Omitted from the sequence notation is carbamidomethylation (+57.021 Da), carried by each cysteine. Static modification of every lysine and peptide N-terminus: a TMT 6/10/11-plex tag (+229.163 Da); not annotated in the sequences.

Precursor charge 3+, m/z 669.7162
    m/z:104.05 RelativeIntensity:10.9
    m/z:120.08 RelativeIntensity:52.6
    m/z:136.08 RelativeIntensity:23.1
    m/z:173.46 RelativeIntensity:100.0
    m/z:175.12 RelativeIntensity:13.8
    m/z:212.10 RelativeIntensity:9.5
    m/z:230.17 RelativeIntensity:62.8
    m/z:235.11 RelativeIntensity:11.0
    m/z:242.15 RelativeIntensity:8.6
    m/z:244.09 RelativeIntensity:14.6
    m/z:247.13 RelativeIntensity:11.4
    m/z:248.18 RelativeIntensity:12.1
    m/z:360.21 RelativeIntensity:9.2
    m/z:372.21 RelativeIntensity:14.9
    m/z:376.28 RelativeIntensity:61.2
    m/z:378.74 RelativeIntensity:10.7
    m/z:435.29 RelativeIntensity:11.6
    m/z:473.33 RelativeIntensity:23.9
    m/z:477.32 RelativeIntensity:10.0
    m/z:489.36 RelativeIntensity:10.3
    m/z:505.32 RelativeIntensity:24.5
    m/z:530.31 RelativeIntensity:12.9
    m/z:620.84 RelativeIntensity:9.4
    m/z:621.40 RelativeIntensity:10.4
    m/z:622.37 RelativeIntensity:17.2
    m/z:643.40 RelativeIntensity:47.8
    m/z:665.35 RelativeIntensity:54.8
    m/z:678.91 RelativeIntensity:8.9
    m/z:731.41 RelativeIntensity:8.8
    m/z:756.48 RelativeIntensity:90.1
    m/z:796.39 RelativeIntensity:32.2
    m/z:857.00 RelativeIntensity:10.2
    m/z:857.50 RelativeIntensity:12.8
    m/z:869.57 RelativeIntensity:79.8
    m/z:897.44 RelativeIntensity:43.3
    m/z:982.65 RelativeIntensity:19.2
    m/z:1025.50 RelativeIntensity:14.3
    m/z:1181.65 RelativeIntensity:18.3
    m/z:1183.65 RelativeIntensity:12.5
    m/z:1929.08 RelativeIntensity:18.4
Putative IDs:
- NSVLLLIQTMCEK [near certain]
Theoretical neutral mass: 2006.1310 Da; Mass error: -2.1 ppm; Intensity explained: 55%; Bond coverage: 10 of 12; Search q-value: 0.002; From protein: Maestro heat-like repeat-containing protein family member 2B (MROH2B, Q7Z745); Protein's organism: Homo sapiens; Observed mass: 2006.127 Da; Stretches of unproven order: N1-V3
Marked peaks:
    m/z:104.05 RelativeIntensity:10.9 ion:M immonium
    m/z:120.08 RelativeIntensity:52.6 ion:unknown
    m/z:136.08 RelativeIntensity:23.1 ion:unknown
    m/z:173.46 RelativeIntensity:100.0 ion:unknown
    m/z:175.12 RelativeIntensity:13.8 ion:unknown
    m/z:212.10 RelativeIntensity:9.5 ion:unknown
    m/z:230.17 RelativeIntensity:62.8 ion:intact tag
    m/z:235.11 RelativeIntensity:11.0 ion:unknown
    m/z:242.15 RelativeIntensity:8.6 ion:int IQ
    m/z:244.09 RelativeIntensity:14.6 ion:unknown
    m/z:247.13 RelativeIntensity:11.4 ion:unknown
    m/z:248.18 RelativeIntensity:12.1 ion:unknown
    m/z:360.21 RelativeIntensity:9.2 ion:unknown
    m/z:372.21 RelativeIntensity:14.9 ion:unknown
    m/z:376.28 RelativeIntensity:61.2 ion:y1
    m/z:378.74 RelativeIntensity:10.7 ion:unknown
    m/z:435.29 RelativeIntensity:11.6 ion:unknown
    m/z:473.33 RelativeIntensity:23.9 ion:unknown
    m/z:477.32 RelativeIntensity:10.0 ion:unknown
    m/z:489.36 RelativeIntensity:10.3 ion:unknown
    m/z:505.32 RelativeIntensity:24.5 ion:y2
    m/z:530.31 RelativeIntensity:12.9 ion:b3
    m/z:620.84 RelativeIntensity:9.4 ion:unknown
    m/z:621.40 RelativeIntensity:10.4 ion:unknown
    m/z:622.37 RelativeIntensity:17.2 ion:unknown
    m/z:643.40 RelativeIntensity:47.8 ion:b4
    m/z:665.35 RelativeIntensity:54.8 ion:y3
    m/z:678.91 RelativeIntensity:8.9 ion:unknown
    m/z:731.41 RelativeIntensity:8.8 ion:unknown
    m/z:756.48 RelativeIntensity:90.1 ion:b5
    m/z:796.39 RelativeIntensity:32.2 ion:y4
    m/z:857.00 RelativeIntensity:10.2 ion:unknown
    m/z:857.50 RelativeIntensity:12.8 ion:unknown
    m/z:869.57 RelativeIntensity:79.8 ion:b6
    m/z:897.44 RelativeIntensity:43.3 ion:y5
    m/z:982.65 RelativeIntensity:19.2 ion:b7
    m/z:1025.50 RelativeIntensity:14.3 ion:y6
    m/z:1181.65 RelativeIntensity:18.3 ion:unknown
    m/z:1183.65 RelativeIntensity:12.5 ion:unknown
    m/z:1929.08 RelativeIntensity:18.4 ion:unknown

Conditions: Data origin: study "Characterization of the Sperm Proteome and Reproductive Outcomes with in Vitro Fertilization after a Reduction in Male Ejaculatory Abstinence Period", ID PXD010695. The sample was obtained from Homo sapiens. Conditions of this sample: material: sperm from semen; clinical group: normal. Proteins were proteolysed with trypsin. Instrument and fragmentation method: Orbitrap Fusion, HCD.